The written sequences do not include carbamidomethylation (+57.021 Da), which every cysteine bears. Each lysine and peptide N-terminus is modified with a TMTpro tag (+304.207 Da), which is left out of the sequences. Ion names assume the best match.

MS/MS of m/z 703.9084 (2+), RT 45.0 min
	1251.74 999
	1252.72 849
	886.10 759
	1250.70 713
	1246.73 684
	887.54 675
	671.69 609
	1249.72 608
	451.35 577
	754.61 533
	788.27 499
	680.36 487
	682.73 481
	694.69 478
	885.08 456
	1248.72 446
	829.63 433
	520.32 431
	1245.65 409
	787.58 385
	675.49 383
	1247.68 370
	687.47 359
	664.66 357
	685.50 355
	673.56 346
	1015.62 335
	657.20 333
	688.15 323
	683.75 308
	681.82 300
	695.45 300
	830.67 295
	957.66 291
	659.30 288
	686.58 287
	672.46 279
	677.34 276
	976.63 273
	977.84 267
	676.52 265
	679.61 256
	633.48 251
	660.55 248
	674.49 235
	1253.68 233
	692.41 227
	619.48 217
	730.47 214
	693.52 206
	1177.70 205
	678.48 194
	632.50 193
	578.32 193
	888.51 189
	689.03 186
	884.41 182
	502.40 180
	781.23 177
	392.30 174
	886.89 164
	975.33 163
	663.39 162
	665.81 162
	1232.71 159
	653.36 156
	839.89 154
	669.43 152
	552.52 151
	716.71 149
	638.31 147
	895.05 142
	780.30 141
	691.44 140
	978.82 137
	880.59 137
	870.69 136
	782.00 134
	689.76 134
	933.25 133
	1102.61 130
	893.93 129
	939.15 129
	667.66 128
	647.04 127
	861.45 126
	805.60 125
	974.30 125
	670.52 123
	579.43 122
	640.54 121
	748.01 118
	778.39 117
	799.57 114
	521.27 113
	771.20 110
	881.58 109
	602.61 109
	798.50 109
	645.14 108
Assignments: 578.32 y4 | 677.34 y5 +V | 887.54 y7 +PL | 1015.62 y8 +Q | 392.30 b1 +S | 520.32 b2 +Q | 730.47 b4 +PL | 829.63 b5 +V | 957.66 b6 +Q | 1232.71 b8 +FQ | 502.40 b2-H2O | 694.69 parent-H2O^2 | 521.27 b2 isotope | 830.67 b5 isotope | 888.51 y7 isotope
Best candidate: SQPLVQFQR (90%)
Chemical formula: C57[13C]7H104N16[15N]2O17 | Calculated monoisotopic mass: 1405.8002 Da | Precursor mass error: +1.4 ppm | Bonds covered: 6 of 8 | Taxon: Homo sapiens | Measured neutral mass: 1405.802 Da | Order not shown by the fragments: P3-L4, F7-Q8

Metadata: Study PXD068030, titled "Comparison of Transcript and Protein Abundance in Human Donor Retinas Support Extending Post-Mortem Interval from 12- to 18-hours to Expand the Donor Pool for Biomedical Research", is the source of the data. Sampled organism(s): Homo sapiens. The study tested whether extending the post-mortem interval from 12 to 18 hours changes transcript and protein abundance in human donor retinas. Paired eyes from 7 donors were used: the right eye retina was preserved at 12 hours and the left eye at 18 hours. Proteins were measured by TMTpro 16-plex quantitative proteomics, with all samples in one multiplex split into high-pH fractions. Sample conditions: material: retina (macular punch inferior to fovea); mixed in multiplex: post-mortem interval 12 h and 18 h, 7 donors; fraction: high pH fraction 27% acetonitrile. Protein cleavage by trypsin. Spectra were acquired by CID fragmentation; the instrument was Orbitrap Eclipse. Fragments were measured at unit resolution, so match them within 0.5 m/z.